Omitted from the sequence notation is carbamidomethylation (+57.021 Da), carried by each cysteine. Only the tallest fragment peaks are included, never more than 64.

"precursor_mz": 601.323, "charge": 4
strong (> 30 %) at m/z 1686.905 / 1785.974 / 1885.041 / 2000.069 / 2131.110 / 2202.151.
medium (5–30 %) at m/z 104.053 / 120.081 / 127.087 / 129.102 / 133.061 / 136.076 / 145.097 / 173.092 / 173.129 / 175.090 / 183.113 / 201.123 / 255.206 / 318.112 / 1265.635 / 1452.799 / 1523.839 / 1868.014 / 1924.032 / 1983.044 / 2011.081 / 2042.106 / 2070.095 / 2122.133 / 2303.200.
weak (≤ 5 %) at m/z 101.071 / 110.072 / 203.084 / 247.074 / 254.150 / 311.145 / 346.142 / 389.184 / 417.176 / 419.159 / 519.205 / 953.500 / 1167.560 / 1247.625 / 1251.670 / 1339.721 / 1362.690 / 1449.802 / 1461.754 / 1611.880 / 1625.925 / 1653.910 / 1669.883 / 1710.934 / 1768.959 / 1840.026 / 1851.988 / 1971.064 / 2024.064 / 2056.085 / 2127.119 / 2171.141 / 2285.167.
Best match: VTAMDVVYALKRQGRTLYGFGG (99%)
PTMs: none; Formula: C108H172N30O30S; Taxon: Homo sapiens; Observed mass: 2401.263 Da
Fragment annotation: 101.071: imm. Q, 104.053: imm. M, 120.081: imm. F, 133.061: y2+, 136.076: imm. Y, 145.097: internal TA-CO, 173.092: internal TA, 173.129: a2+, 175.090: internal AM-CO, 183.113: b2-H2O+, 201.123: b2+, 203.084: internal AM, 247.074: internal MD, 254.150: b3-H2O+, 318.112: internal AMD, 346.142: internal MDV, 417.176: internal AMDV, 419.159: internal TAMD, 1339.721: y12+, 1452.799: y13+, 1523.839: y14+, 1669.883: y15-NH3+, 1686.905: y15+, 1768.959: y16-NH3+, 1785.974: y16+, 1868.014: y17-NH3+, 1885.041: y17+, 1983.044: y18-NH3+, 2000.069: y18+, 2131.110: y19+, 2202.151: y20+, 2285.167: y21-H2O+, 2303.200: y21+

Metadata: Material from Homo sapiens was analysed. Conditions of this sample: material: jejunum biopsy tissue; extract: peptides, guanidine HCl homogenate, acetonitrile precipitation, HLB solid phase extraction, reduced and alkylated. The experiment did not involve protease digestion of the sample. Instrument of acquisition: Q Exactive.